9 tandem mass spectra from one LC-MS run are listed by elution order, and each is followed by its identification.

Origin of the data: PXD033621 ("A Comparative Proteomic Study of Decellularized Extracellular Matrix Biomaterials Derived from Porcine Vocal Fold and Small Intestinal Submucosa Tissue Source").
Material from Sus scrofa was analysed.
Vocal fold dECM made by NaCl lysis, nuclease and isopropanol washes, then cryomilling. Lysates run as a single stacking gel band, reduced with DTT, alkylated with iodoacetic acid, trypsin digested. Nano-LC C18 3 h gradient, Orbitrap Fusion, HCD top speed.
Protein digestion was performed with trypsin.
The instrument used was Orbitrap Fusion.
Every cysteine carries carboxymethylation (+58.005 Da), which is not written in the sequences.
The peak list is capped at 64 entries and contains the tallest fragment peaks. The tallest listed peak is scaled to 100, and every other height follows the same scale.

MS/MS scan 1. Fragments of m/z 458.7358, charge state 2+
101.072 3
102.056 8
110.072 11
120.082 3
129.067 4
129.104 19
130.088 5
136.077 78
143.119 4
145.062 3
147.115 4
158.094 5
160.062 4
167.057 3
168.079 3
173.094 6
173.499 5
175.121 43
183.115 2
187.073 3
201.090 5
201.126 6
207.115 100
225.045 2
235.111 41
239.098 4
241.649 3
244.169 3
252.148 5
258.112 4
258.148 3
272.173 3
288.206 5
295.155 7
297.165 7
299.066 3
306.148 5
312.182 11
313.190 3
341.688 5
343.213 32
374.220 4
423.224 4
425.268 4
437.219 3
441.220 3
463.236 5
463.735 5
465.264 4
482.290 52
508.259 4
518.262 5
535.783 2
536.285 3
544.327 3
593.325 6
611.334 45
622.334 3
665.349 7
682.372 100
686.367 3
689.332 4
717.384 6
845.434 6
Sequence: AYAEGIHR
Reliability: 99%
Calculated mass: 915.4563 Da | Matched intensity: 76% | Order not fixed by the main ion series: none
What each peak is:
101.072 3 none
102.056 8 immonium E
110.072 11 immonium H
120.082 3 none
129.067 4 none
129.104 19 none
130.088 5 none
136.077 78 immonium Y
143.119 4 none
145.062 3 none
147.115 4 none
158.094 5 y(1)-NH3
160.062 4 none
167.057 3 none
168.079 3 none
173.094 6 int(AE-CO)
173.499 5 none
175.121 43 y(1)
183.115 2 none
187.073 3 int(EG)
201.090 5 int(AE)
201.126 6 none
207.115 100 a(2)
225.045 2 none
235.111 41 b(2)
239.098 4 none
241.649 3 y(4)^2
244.169 3 none
252.148 5 none
258.112 4 int(AEG)
258.148 3 none
272.173 3 none
288.206 5 none
295.155 7 y(2)-NH3
297.165 7 y(5)-H2O^2
299.066 3 none
306.148 5 b(3)
312.182 11 y(2)
313.190 3 none
341.688 5 y(6)^2
343.213 32 none
374.220 4 none
423.224 4 y(7)^2
425.268 4 y(3)
437.219 3 int(EGIH)
441.220 3 none
463.236 5 none
463.735 5 none
465.264 4 y(4)-NH3
482.290 52 y(4)
508.259 4 none
518.262 5 none
535.783 2 none
536.285 3 none
544.327 3 none
593.325 6 y(5)-H2O
611.334 45 y(5)
622.334 3 none
665.349 7 y(6)-NH3
682.372 100 y(6)
686.367 3 none
689.332 4 none
717.384 6 none
845.434 6 y(7)

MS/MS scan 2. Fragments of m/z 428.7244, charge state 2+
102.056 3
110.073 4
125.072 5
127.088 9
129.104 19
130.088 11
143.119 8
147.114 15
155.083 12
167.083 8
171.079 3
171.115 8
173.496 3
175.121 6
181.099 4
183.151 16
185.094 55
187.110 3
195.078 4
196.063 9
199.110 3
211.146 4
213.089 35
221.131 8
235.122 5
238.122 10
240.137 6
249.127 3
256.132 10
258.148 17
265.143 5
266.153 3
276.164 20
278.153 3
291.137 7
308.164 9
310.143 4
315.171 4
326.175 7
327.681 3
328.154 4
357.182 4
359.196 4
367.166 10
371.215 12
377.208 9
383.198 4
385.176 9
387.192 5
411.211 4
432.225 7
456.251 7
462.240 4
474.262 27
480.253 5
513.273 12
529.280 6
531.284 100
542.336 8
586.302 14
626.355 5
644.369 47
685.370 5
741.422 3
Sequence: DPLGPTEK
Reliability: 99%
Calculated mass: 855.4338 Da | Matched intensity: 75% | Order not fixed by the main ion series: T6-E7
What each peak is:
102.056 3 immonium E
110.073 4 none
125.072 5 none
127.088 9 int(GP-CO)
129.104 19 y(1)-H2O
130.088 11 y(1)-NH3
143.119 8 int(LG-CO)
147.114 15 y(1)
155.083 12 int(GP)
167.083 8 none
171.079 3 none
171.115 8 int(LG)
173.496 3 none
175.121 6 none
181.099 4 int(PT-H2O)
183.151 16 int(PL-CO)
185.094 55 a(2)
187.110 3 none
195.078 4 b(2)-H2O
196.063 9 none
199.110 3 int(PT)
211.146 4 int(PL)
213.089 35 b(2)
221.131 8 none
235.122 5 none
238.122 10 int(GPT-H2O)
240.137 6 none
249.127 3 none
256.132 10 int(GPT)
258.148 17 y(2)-H2O
265.143 5 none
266.153 3 none
276.164 20 none
278.153 3 none
291.137 7 none
308.164 9 b(3)-H2O
310.143 4 int(PTE-H2O)
315.171 4 none
326.175 7 b(3)
327.681 3 none
328.154 4 int(PTE)
357.182 4 none
359.196 4 y(3)-H2O
367.166 10 none
371.215 12 y(7)^2
377.208 9 y(3)
383.198 4 b(4)
385.176 9 int(GPTE)
387.192 5 none
411.211 4 none
432.225 7 none
456.251 7 y(4)-H2O
462.240 4 b(5)-H2O
474.262 27 y(4)
480.253 5 b(5)
513.273 12 y(5)-H2O
529.280 6 none
531.284 100 y(5)
542.336 8 none
586.302 14 none
626.355 5 y(6)-H2O
644.369 47 y(6)
685.370 5 none
741.422 3 y(7)

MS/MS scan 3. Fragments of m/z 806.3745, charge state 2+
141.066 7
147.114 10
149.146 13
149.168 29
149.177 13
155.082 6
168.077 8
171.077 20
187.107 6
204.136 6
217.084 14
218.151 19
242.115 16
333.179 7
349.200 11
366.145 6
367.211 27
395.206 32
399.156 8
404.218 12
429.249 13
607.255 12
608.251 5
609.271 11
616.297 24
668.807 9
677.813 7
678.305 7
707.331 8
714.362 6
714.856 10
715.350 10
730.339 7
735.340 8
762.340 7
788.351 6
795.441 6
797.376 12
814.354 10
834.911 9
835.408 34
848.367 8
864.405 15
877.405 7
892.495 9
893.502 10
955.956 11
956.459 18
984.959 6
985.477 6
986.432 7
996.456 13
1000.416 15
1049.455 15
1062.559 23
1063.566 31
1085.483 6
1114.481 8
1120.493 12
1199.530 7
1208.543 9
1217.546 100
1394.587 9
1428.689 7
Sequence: GTVHPAGDFNPDADAK
Reliability: 99%
Calculated mass: 1610.7325 Da | Matched intensity: 45% | Order not fixed by the main ion series: G1-V3, G7-D8, P11-D12
What each peak is:
141.066 7 b(2)-H2O
147.114 10 y(1)
149.146 13 none
149.168 29 none
149.177 13 none
155.082 6 none
168.077 8 none
171.077 20 none
187.107 6 none
204.136 6 none
217.084 14 none
218.151 19 y(2)
242.115 16 none
333.179 7 y(3)
349.200 11 none
366.145 6 none
367.211 27 a(4)
395.206 32 b(4)
399.156 8 none
404.218 12 y(4)
429.249 13 none
607.255 12 none
608.251 5 none
609.271 11 y(12)^2
616.297 24 y(6)
668.807 9 y(13)-H2O^2
677.813 7 y(13)^2
678.305 7 none
707.331 8 none
714.362 6 none
714.856 10 none
715.350 10 none
730.339 7 y(7)
735.340 8 b(8)
762.340 7 none
788.351 6 none
795.441 6 none
797.376 12 prec-H2O^2
814.354 10 none
834.911 9 none
835.408 34 none
848.367 8 none
864.405 15 b(9)-H2O
877.405 7 y(8)
892.495 9 none
893.502 10 none
955.956 11 none
956.459 18 none
984.959 6 none
985.477 6 none
986.432 7 none
996.456 13 b(10)
1000.416 15 none
1049.455 15 y(10)
1062.559 23 none
1063.566 31 none
1085.483 6 none
1114.481 8 none
1120.493 12 y(11)
1199.530 7 y(12)-H2O
1208.543 9 b(12)
1217.546 100 y(12)
1394.587 9 b(14)
1428.689 7 none

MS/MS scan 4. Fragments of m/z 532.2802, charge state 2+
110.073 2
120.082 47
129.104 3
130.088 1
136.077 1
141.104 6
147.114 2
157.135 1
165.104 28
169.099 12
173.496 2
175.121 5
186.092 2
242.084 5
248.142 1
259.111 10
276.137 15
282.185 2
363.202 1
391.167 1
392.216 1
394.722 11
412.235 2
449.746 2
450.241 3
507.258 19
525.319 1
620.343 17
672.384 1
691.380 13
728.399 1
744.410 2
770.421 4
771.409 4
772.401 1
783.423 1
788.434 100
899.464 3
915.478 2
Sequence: FQPAIGSTSR
Reliability: 99%
Calculated mass: 1062.5458 Da | Matched intensity: 82% | Order not fixed by the main ion series: F1-Q2, G6-S7, T8-S9
What each peak is:
110.073 2 none
120.082 47 immonium F
129.104 3 none
130.088 1 none
136.077 1 none
141.104 6 int(PA-CO)
147.114 2 none
157.135 1 none
165.104 28 none
169.099 12 int(PA)
173.496 2 none
175.121 5 y(1)
186.092 2 none
242.084 5 none
248.142 1 a(2)
259.111 10 b(2)-NH3
276.137 15 b(2)
282.185 2 int(PAI)
363.202 1 y(3)
391.167 1 none
392.216 1 none
394.722 11 y(8)^2
412.235 2 none
449.746 2 y(9)-H2O^2
450.241 3 y(9)-NH3^2
507.258 19 y(5)
525.319 1 none
620.343 17 y(6)
672.384 1 none
691.380 13 y(7)
728.399 1 none
744.410 2 none
770.421 4 y(8)-H2O
771.409 4 y(8)-NH3
772.401 1 none
783.423 1 none
788.434 100 y(8)
899.464 3 y(9)-NH3
915.478 2 none

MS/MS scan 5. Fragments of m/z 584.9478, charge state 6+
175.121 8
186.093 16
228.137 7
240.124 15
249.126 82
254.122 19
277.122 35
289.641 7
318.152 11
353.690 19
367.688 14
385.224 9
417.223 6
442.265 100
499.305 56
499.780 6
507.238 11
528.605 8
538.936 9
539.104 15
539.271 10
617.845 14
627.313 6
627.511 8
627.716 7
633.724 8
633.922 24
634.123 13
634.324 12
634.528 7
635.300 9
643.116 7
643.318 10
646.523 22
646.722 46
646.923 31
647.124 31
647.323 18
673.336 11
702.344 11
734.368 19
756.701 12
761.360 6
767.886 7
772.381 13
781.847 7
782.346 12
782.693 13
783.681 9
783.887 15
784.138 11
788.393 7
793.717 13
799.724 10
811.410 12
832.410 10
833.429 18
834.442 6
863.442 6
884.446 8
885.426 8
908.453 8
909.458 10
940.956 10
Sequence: FEPGQSHAGVVQYSHNQM[Oxidation]QEHVDLRDPNIR
Reliability: 90%
Calculated mass: 3503.6389 Da | Matched intensity: 42% | Order not fixed by the main ion series: F1-E2, P3-A8, G9-V10, V11-Q12, H15-E20, H21-V22, L24-D26, P27-I29
What each peak is:
175.121 8 y(1)
186.093 16 none
228.137 7 int(AGV)
240.124 15 none
249.126 82 a(2)
254.122 19 none
277.122 35 b(2)
289.641 7 none
318.152 11 none
353.690 19 none
367.688 14 none
385.224 9 y(3)-NH3
417.223 6 none
442.265 100 y(7)^2
499.305 56 y(4)
499.780 6 y(8)^2
507.238 11 int(PGQSH)
528.605 8 none
538.936 9 y(28)^6
539.104 15 y(28)^6 M+1
539.271 10 y(28)^6 M+2
617.845 14 y(10)^2
627.313 6 none
627.511 8 none
627.716 7 none
633.724 8 none
633.922 24 none
634.123 13 none
634.324 12 none
634.528 7 none
635.300 9 none
643.116 7 none
643.318 10 none
646.523 22 none
646.722 46 none
646.923 31 none
647.124 31 none
647.323 18 none
673.336 11 y(16)^3
702.344 11 y(17)^3
734.368 19 none
756.701 12 y(18)^3
761.360 6 none
767.886 7 none
772.381 13 none
781.847 7 none
782.346 12 none
782.693 13 none
783.681 9 none
783.887 15 none
784.138 11 none
788.393 7 none
793.717 13 none
799.724 10 none
811.410 12 y(13)-NH3^2
832.410 10 y(20)^3
833.429 18 none
834.442 6 none
863.442 6 none
884.446 8 y(22)^3
885.426 8 none
908.453 8 none
909.458 10 none
940.956 10 none

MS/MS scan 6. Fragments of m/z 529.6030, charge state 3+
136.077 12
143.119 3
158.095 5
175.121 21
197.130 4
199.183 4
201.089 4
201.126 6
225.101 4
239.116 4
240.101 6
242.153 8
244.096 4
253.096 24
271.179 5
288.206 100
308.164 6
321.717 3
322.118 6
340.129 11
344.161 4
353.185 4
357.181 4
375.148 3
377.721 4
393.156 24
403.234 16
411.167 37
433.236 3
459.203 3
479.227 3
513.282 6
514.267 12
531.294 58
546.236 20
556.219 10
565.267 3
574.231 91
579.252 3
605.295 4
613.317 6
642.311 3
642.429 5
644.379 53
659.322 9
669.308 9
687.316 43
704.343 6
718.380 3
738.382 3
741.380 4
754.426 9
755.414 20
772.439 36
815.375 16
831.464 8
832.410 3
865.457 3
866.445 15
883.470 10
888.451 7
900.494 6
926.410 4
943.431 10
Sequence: DHSAYLQQIQDLR
Reliability: 99%
Calculated mass: 1585.7849 Da | Matched intensity: 85% | Order not fixed by the main ion series: D1-H2
What each peak is:
136.077 12 immonium Y
143.119 3 none
158.095 5 y(1)-NH3
175.121 21 y(1)
197.130 4 none
199.183 4 none
201.089 4 none
201.126 6 none
225.101 4 a(2)
239.116 4 none
240.101 6 none
242.153 8 int(LQ)
244.096 4 int(QD)
253.096 24 b(2)
271.179 5 y(2)-NH3
288.206 100 y(2)
308.164 6 none
321.717 3 none
322.118 6 b(3)-H2O
340.129 11 b(3)
344.161 4 b(6)^2
353.185 4 none
357.181 4 int(IQD)
375.148 3 none
377.721 4 y(6)-H2O^2
393.156 24 b(4)-H2O
403.234 16 y(3)
411.167 37 b(4)
433.236 3 none
459.203 3 int(HSAY)
479.227 3 none
513.282 6 y(4)-H2O
514.267 12 y(4)-NH3
531.294 58 y(4)
546.236 20 a(5)
556.219 10 b(5)-H2O
565.267 3 none
574.231 91 b(5)
579.252 3 none
605.295 4 none
613.317 6 none
642.311 3 none
642.429 5 none
644.379 53 y(5)
659.322 9 a(6)
669.308 9 b(6)-H2O
687.316 43 b(6)
704.343 6 none
718.380 3 none
738.382 3 none
741.380 4 none
754.426 9 y(6)-H2O
755.414 20 y(6)-NH3
772.439 36 y(6)
815.375 16 b(7)
831.464 8 none
832.410 3 none
865.457 3 none
866.445 15 none
883.470 10 y(7)-NH3
888.451 7 none
900.494 6 y(7)
926.410 4 b(8)-NH3
943.431 10 b(8)

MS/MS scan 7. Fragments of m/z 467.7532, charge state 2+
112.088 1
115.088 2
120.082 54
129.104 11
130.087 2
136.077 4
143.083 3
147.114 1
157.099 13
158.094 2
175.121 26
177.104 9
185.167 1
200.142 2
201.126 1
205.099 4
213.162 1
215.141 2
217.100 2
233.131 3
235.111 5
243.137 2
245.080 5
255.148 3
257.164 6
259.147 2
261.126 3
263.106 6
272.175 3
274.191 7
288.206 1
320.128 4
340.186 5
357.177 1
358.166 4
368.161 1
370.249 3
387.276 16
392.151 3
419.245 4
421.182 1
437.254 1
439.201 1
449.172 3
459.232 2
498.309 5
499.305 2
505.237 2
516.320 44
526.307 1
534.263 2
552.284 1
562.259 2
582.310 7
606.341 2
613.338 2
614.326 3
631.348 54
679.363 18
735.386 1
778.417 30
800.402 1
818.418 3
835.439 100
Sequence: VGFDELVR
Reliability: 99%
Calculated mass: 933.4920 Da | Matched intensity: 83% | Order not fixed by the main ion series: none
What each peak is:
112.088 1 immonium R-NH3
115.088 2 none
120.082 54 immonium F
129.104 11 a(2)
130.087 2 none
136.077 4 none
143.083 3 none
147.114 1 none
157.099 13 b(2)
158.094 2 y(1)-NH3
175.121 26 y(1)
177.104 9 int(GF-CO)
185.167 1 int(LV-CO)
200.142 2 none
201.126 1 none
205.099 4 int(GF)
213.162 1 int(LV)
215.141 2 int(EL-CO)
217.100 2 none
233.131 3 none
235.111 5 int(FD-CO)
243.137 2 int(EL)
245.080 5 int(DE)
255.148 3 none
257.164 6 y(2)-NH3
259.147 2 none
261.126 3 none
263.106 6 int(FD)
272.175 3 none
274.191 7 y(2)
288.206 1 none
320.128 4 int(GFD)
340.186 5 none
357.177 1 none
358.166 4 int(DEL)
368.161 1 none
370.249 3 y(3)-NH3
387.276 16 y(3)
392.151 3 int(FDE)
419.245 4 none
421.182 1 none
437.254 1 none
439.201 1 none
449.172 3 int(GFDE)
459.232 2 none
498.309 5 y(4)-H2O
499.305 2 none
505.237 2 int(FDEL)
516.320 44 y(4)
526.307 1 none
534.263 2 none
552.284 1 none
562.259 2 none
582.310 7 none
606.341 2 none
613.338 2 y(5)-H2O
614.326 3 y(5)-NH3
631.348 54 y(5)
679.363 18 none
735.386 1 none
778.417 30 y(6)
800.402 1 none
818.418 3 y(7)-NH3
835.439 100 y(7)

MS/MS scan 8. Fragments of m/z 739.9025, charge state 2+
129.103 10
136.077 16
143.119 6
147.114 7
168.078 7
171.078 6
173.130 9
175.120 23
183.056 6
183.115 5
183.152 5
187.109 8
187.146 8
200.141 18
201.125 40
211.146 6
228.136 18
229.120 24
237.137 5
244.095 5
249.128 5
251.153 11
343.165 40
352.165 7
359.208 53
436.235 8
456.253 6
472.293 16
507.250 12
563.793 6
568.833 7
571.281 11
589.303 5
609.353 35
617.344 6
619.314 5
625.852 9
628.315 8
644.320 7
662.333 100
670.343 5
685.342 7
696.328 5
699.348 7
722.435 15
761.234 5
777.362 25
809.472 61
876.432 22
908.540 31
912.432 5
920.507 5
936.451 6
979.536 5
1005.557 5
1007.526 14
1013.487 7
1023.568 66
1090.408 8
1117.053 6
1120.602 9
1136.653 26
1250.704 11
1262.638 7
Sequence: DLNLDVSIHLPSR
Reliability: 99%
Calculated mass: 1477.7889 Da | Matched intensity: 61% | Order not fixed by the main ion series: D1-L2, P11-S12
What each peak is:
129.103 10 none
136.077 16 none
143.119 6 none
147.114 7 none
168.078 7 none
171.078 6 none
173.130 9 none
175.120 23 y(1)
183.056 6 none
183.115 5 none
183.152 5 int(LP-CO)
187.109 8 int(VS)
187.146 8 none
200.141 18 int(LN-CO)
201.125 40 a(2)
211.146 6 int(LP)
228.136 18 int(LN)
229.120 24 b(2)
237.137 5 none
244.095 5 none
249.128 5 none
251.153 11 int(IH)
343.165 40 b(3)
352.165 7 none
359.208 53 y(3)
436.235 8 none
456.253 6 b(4)
472.293 16 y(4)
507.250 12 none
563.793 6 none
568.833 7 y(10)^2
571.281 11 b(5)
589.303 5 none
609.353 35 y(5)
617.344 6 y(11)-NH3^2
619.314 5 none
625.852 9 y(11)^2
628.315 8 none
644.320 7 none
662.333 100 none
670.343 5 b(6)
685.342 7 none
696.328 5 none
699.348 7 none
722.435 15 y(6)
761.234 5 none
777.362 25 none
809.472 61 y(7)
876.432 22 none
908.540 31 y(8)
912.432 5 none
920.507 5 none
936.451 6 none
979.536 5 a(9)
1005.557 5 y(9)-H2O
1007.526 14 b(9)
1013.487 7 none
1023.568 66 y(9)
1090.408 8 none
1117.053 6 none
1120.602 9 b(10)
1136.653 26 y(10)
1250.704 11 y(11)
1262.638 7 none

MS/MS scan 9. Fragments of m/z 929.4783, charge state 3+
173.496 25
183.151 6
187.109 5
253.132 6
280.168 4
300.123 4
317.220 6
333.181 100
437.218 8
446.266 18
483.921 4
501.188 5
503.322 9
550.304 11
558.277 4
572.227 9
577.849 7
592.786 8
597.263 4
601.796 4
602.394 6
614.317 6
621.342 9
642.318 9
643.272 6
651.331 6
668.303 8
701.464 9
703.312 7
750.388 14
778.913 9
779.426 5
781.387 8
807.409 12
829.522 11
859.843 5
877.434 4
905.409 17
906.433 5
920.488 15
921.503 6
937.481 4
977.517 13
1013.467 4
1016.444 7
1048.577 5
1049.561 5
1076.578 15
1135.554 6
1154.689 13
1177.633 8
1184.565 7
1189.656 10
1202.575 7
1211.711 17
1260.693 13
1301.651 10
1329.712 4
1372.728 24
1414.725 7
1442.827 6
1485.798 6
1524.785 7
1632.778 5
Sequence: SDTQRDTTPLSVLCGPDIQVVSVGIK
Reliability: 99%
Calculated mass: 2785.4168 Da | Matched intensity: 32% | Order not fixed by the main ion series: S1-D6, P9-L10, P16-I18, S22-V23, G24-K26
What each peak is:
173.496 25 none
183.151 6 none
187.109 5 none
253.132 6 none
280.168 4 none
300.123 4 none
317.220 6 y(3)
333.181 100 none
437.218 8 none
446.266 18 none
483.921 4 none
501.188 5 none
503.322 9 y(5)
550.304 11 none
558.277 4 b(10)^2
572.227 9 none
577.849 7 y(11)^2
592.786 8 b(11)-H2O^2
597.263 4 none
601.796 4 b(11)^2
602.394 6 y(6)
614.317 6 none
621.342 9 none
642.318 9 b(12)-H2O^2
643.272 6 none
651.331 6 b(12)^2
668.303 8 none
701.464 9 y(7)
703.312 7 b(6)
750.388 14 none
778.913 9 none
779.426 5 none
781.387 8 none
807.409 12 none
829.522 11 y(8)
859.843 5 none
877.434 4 none
905.409 17 b(8)
906.433 5 none
920.488 15 none
921.503 6 none
937.481 4 none
977.517 13 none
1013.467 4 none
1016.444 7 none
1048.577 5 none
1049.561 5 none
1076.578 15 none
1135.554 6 none
1154.689 13 y(11)
1177.633 8 none
1184.565 7 b(11)-H2O
1189.656 10 none
1202.575 7 b(11)
1211.711 17 y(12)
1260.693 13 none
1301.651 10 b(12)
1329.712 4 none
1372.728 24 y(13)
1414.725 7 b(13)
1442.827 6 none
1485.798 6 y(14)
1524.785 7 none
1632.778 5 b(15)